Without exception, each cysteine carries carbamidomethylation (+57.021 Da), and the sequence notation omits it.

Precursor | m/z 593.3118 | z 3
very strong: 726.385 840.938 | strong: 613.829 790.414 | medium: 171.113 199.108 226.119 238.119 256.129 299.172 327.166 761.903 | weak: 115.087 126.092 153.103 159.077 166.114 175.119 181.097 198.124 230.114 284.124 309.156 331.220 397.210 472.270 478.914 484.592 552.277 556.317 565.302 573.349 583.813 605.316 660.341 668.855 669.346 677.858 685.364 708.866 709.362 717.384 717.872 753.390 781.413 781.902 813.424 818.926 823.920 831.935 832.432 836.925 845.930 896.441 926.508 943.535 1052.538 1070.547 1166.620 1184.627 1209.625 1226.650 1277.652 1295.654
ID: PTGAPQPGELQELERR
Estimated probability: 0.99
Close rivals: nothing close
Precursor error: +1.0 ppm; Observed mass: 1776.914 Da; Stretches of unproven order: G8-E9, L10-E12, L13-E14
Annotated peaks: 159.077: internal TG, 166.114: y2++, 171.113: a2, 175.119: y1, 181.097: b2-H2O, 198.124: internal PQ-CO, 199.108: b2, 226.119: internal PQ, 230.114: internal TGA, 238.119: b3-H2O, 256.129: b3, 284.124: internal PGE, 299.172: a4, 309.156: b4-H2O, 327.166: b4, 331.220: y2, 397.210: internal PGEL, 472.270: y7++, 552.277: b6, 556.317: y4-NH3, 565.302: y9++, 573.349: y4, 605.316: y10-NH3++, 613.829: y10++, 668.855: y11-H2O++, 669.346: y11-NH3++, 677.858: y11++, 685.364: y5-NH3, 717.384: y12-H2O++, 717.872: y12-NH3++, 726.385: y12++, 753.390: y13-NH3++, 761.903: y13++, 781.413: y14-H2O++, 781.902: y14-NH3++, 790.414: y14++, 813.424: y6-NH3, 831.935: y15-H2O++, 832.432: y15-NH3++, 840.938: y15++, 926.508: y7-NH3, 943.535: y7, 1209.625: y10-NH3, 1226.650: y10

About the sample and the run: Frag. method: HCD. Origin: chemical peptide synthesis.